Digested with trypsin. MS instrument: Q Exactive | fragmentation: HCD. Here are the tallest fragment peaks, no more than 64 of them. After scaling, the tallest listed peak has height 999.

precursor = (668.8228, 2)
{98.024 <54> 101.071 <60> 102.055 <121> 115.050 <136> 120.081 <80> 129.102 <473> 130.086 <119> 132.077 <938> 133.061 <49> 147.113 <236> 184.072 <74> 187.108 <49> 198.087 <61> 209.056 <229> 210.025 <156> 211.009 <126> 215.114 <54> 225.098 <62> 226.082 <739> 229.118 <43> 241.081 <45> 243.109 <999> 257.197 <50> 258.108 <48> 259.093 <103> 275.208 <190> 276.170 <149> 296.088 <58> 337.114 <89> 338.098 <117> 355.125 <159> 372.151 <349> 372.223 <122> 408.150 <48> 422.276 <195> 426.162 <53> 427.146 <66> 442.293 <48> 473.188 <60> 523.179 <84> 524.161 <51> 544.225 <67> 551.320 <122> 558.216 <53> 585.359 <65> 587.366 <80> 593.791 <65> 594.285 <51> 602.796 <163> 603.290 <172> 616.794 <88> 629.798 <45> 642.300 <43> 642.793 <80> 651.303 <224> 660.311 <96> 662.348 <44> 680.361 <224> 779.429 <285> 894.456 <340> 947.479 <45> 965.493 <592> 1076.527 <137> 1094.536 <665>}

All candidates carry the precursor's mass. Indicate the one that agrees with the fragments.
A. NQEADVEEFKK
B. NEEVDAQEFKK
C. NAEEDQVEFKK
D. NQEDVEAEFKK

A: NQEADVEEFKK.

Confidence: firm
Annotation:
147.113 → y1
275.208 → y2
422.276 → y3
551.320 → y4
680.361 → y5
779.429 → y6
894.456 → y7
965.493 → y8
1094.536 → y9
243.109 → b2
372.151 → b3
558.216 → b5
129.102 → y1-H2O
130.086 → y1-NH3
257.197 → y2-H2O
662.348 → y5-H2O
947.479 → y8-H2O
1076.527 → y9-H2O
602.796 → y10-H2O^2
603.290 → y10-NH3^2
225.098 → b2-H2O
226.082 → b2-NH3
355.125 → b3-NH3
426.162 → b4-NH3
215.114 → a2
660.311 → precursor-NH3^2
229.118 → int. VE
241.081 → int. EE-H2O
258.108 → int. QE
259.093 → int. EE
276.170 → int. FK
473.188 → int. DVEE
101.071 → Q immonium
102.055 → E immonium
120.081 → F immonium